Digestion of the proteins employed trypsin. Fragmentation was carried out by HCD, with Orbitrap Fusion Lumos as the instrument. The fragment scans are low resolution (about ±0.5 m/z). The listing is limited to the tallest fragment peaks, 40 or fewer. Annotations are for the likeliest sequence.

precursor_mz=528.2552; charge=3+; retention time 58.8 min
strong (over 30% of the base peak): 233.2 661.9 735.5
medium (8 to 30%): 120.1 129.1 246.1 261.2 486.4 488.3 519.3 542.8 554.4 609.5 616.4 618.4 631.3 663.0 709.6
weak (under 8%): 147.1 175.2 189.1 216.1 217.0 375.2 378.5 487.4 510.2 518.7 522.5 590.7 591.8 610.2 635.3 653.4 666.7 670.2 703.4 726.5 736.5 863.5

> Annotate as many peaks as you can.
y1 (175.2), y2 (246.1), y3 (375.2), y4 (488.3), y5 (616.4), y7 (863.5), y9++ (554.4), y10++ (618.4), y11++ (661.9), y12++ (735.5), b2 (261.2), y12-H2O++ (726.5), a2 (233.2), imm. F (120.1)

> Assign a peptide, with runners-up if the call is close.
LFSQDEC(cam)SKIEAR, almost certain, 99%

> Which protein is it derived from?
RNA demethylase ALKBH5 (Alkbh5, Q3TSG4), residues 95 to 107.